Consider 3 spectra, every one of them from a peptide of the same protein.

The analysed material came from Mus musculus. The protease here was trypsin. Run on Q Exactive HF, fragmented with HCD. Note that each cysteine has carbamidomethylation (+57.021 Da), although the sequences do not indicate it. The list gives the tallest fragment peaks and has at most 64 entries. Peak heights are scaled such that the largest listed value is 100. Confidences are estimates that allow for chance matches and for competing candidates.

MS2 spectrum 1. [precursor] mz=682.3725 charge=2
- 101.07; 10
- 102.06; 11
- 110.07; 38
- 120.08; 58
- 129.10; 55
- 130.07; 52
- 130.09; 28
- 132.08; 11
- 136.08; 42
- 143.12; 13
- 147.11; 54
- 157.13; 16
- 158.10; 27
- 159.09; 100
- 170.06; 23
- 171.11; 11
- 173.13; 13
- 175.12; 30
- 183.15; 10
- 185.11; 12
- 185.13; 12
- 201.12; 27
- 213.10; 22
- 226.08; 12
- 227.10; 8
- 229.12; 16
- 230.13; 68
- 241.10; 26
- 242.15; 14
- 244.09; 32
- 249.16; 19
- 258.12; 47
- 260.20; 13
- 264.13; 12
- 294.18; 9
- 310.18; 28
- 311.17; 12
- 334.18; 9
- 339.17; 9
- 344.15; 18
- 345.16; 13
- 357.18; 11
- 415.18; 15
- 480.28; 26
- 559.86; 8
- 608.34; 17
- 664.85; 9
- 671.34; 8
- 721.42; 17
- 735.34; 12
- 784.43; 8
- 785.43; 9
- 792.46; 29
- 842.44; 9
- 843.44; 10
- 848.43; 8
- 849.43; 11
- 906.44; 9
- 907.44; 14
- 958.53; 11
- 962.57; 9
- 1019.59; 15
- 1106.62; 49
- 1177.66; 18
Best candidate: WASGGLALQGIYK
Estimated confidence: 99%
Runners-up: none
Fragment assignments: 101.07 is imm. Q; 129.10 is y1-H2O; 130.09 is y1-NH3; 136.08 is imm. Y; 143.12 is GL-CO internal; 147.11 is y1; 157.13 is LA-CO internal; 159.09 is imm. W; 171.11 is GL internal; 185.13 is LA internal; 230.13 is a2; 242.15 is LQ internal; 258.12 is b2; 310.18 is y2; 334.18 is GIY internal; 345.16 is b3; 480.28 is y4; 608.34 is y5; 721.42 is y6; 792.46 is y7; 962.57 is y9; 1019.59 is y10; 1106.62 is y11; 1177.66 is y12

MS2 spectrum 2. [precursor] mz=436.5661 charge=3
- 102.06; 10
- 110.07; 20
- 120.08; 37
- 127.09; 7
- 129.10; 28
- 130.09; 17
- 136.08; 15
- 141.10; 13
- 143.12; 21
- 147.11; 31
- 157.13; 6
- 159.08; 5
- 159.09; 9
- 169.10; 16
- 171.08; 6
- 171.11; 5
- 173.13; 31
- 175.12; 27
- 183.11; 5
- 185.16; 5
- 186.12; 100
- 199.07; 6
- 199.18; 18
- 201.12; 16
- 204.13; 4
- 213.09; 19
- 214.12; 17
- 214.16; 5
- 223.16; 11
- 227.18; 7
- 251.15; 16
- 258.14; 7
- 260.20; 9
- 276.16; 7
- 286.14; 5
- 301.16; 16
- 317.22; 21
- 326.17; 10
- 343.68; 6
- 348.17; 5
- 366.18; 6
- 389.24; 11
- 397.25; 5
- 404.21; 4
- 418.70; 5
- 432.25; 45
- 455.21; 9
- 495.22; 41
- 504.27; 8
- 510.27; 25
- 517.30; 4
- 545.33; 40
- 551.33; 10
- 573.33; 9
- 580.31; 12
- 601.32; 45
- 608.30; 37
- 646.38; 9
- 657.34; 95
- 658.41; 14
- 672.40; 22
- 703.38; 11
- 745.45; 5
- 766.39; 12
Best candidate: HIDEIVPDIEK
Estimated confidence: 99%
Runners-up: none
Fragment assignments: 102.06 is imm. E; 110.07 is imm. H; 129.10 is y1-H2O; 130.09 is y1-NH3; 147.11 is y1; 223.16 is a2; 251.15 is b2; 258.14 is y2-H2O; 276.16 is y2; 301.16 is y5 2+; 326.17 is PDI internal; 348.17 is b3-H2O; 366.18 is b3; 389.24 is y3; 455.21 is PDIE internal; 495.22 is b4; 504.27 is y4; 580.31 is a5; 601.32 is y5; 608.30 is b5

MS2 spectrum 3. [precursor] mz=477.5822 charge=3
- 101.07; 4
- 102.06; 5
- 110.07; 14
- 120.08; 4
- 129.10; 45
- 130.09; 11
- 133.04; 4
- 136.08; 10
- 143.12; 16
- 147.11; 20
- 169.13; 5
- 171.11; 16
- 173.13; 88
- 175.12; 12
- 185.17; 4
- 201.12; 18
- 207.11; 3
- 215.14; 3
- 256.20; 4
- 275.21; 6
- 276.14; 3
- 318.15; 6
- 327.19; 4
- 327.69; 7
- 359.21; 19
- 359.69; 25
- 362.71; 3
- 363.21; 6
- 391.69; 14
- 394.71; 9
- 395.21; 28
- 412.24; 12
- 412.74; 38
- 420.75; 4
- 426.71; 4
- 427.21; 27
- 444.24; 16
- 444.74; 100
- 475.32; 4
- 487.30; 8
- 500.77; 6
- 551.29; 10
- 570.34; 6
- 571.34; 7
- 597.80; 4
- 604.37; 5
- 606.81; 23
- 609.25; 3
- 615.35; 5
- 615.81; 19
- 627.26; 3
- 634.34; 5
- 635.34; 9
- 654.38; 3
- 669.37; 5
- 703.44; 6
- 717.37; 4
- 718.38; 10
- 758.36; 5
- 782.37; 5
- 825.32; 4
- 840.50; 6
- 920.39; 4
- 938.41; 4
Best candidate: SLETCHVESIKK
Estimated confidence: 99%
Runners-up: none
Fragment assignments: 102.06 is imm. E; 110.07 is imm. H; 129.10 is y1-H2O; 130.09 is y1-NH3; 133.04 is imm. C(cam); 147.11 is y1; 173.13 is a2; 201.12 is b2; 275.21 is y2; 420.75 is y7 2+; 475.32 is y4; 500.77 is y8 2+; 551.29 is y9 2+; 604.37 is y5; 606.81 is y10-H2O 2+; 615.81 is y10 2+; 703.44 is y6; 840.50 is y7; 938.41 is b8-H2O

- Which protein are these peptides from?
  Interferon-induced very large GTPase 1 (Gvin1, Q80SU7).